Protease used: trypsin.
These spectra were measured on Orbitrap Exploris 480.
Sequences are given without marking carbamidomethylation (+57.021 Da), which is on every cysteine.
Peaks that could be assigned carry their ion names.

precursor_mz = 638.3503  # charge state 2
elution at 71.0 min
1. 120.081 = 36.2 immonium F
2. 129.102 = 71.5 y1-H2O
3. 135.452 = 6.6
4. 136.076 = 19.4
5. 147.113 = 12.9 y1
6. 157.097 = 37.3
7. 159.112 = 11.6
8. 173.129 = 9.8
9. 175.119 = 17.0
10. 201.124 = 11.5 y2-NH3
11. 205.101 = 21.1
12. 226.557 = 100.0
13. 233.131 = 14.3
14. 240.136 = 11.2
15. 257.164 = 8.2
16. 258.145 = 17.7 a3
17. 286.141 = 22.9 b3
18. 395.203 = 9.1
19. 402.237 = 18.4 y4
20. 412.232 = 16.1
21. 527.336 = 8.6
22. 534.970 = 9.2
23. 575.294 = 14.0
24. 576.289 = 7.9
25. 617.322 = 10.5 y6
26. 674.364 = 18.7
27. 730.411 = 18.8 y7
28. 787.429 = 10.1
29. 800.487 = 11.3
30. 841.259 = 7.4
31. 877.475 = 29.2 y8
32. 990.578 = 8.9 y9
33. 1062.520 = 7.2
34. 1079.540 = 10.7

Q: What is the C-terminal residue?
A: K = lysine.

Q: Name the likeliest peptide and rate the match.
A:
1. GDLLFLTNPSAK, almost certain, 99%

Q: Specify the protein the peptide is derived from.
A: Signal peptidase complex catalytic subunit SEC11 (FOMPIDRAFT_1167486, S8DZ08, Fomitopsis schrenkii), residues 63 to 74.

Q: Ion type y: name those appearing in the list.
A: y1, y4, y6, y7, y8 and y9.

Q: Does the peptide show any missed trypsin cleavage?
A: Count: 0.

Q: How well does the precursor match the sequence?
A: Using the theoretical m/z of 638.3508, one obtains an error of -0.8 ppm.